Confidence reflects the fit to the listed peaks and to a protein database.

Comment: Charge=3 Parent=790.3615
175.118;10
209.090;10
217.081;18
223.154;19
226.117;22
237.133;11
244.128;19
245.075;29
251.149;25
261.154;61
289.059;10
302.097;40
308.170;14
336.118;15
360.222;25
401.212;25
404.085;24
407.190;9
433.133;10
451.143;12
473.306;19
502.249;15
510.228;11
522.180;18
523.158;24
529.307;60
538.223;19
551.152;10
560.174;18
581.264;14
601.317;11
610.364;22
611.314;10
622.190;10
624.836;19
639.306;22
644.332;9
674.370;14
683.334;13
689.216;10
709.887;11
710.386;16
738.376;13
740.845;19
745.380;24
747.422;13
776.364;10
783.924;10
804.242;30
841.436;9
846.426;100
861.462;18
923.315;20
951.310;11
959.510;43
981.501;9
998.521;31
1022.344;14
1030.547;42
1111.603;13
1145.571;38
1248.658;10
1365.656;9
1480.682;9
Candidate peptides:
* DEGVHC[Trioxidation]DFAVHLHNHHLVNK (90%)
Molecular formula: C101H149N33O32S | Theoretical neutral mass: 2368.0767 Da | Error: -5.9 ppm | Explained intensity: 44% | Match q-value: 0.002 | Organism: Flavobacterium johnsoniae | Precursor neutral mass: 2368.063 Da
Labelled peaks: a2 = 217.081, y2-17 = 244.128, b2 = 245.075, y2 = 261.154, b3 = 302.097, int(AVH) = 308.170, y3 = 360.222, int(HC[Trioxidation]D) = 404.085, y4 = 473.306, int(HLHN) = 502.249, a5 = 510.228, b5 = 538.223, int(HC[Trioxidation]DF) = 551.152, y5 = 610.364, y10^2 = 624.836, y11^2 = 674.370, b6 = 689.216, y12^2 = 709.887, y12^2 M+1 = 710.386, y6 = 747.422, b7 = 804.242, y7 = 861.462, a8 = 923.315, b8 = 951.310, y8-17 = 981.501, y8 = 998.521, b9 = 1022.344, y9 = 1111.603, y10 = 1248.658

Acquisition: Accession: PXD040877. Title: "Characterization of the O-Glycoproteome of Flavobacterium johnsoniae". The specimen is from Flavobacterium johnsoniae UW101. Experimental condition: strain: UW101; material: soluble fraction; extract: SDS-PAGE gel bands, trypsin digest. Protease: trypsin. The mass spectrometer used for acquisition was Orbitrap Fusion Lumos.